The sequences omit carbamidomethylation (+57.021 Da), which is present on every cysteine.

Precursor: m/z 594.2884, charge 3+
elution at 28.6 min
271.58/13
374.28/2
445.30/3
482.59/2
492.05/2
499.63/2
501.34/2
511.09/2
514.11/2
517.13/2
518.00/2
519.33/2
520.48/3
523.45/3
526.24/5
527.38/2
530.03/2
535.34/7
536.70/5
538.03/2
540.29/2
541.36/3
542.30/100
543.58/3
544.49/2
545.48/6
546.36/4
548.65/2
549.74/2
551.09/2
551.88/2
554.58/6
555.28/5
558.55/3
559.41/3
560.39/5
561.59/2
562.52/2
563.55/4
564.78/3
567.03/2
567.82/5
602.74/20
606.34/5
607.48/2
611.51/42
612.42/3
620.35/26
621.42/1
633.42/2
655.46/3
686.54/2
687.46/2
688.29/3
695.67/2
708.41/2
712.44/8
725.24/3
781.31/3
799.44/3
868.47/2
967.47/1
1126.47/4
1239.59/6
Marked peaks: {"y4": 445.30, "y5 +P": 542.30, "y5^2": 271.58, "y6 +I": 655.46, "y7 +G": 712.44, "y8 +S": 799.44, "b7": 781.31, "b10^2 +SNS": 535.34, "b11 +G": 1126.47, "b12 +I": 1239.59, "b12^2": 620.35, "b10-H2O^2": 526.24, "b12-H2O^2": 611.51}
Candidate: EHLESANSNSGIPAAQR (confidence 99%)
PTMs: none
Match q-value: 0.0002
From protein: C2 domain-containing protein 5 (C2cd5, Q7TPS5)
Position in protein: 845-861

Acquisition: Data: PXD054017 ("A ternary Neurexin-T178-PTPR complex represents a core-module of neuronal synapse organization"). Organisms in this study: Mus musculus and Rattus norvegicus. Sample conditions: material: brain membrane fraction; treatment: affinity purification with anti-NRX1-3; method: Orbitrap Elite, CID top10. Cleaved with trypsin. Fragmentation: CID. Fragment m/z values are accurate only to about 0.5.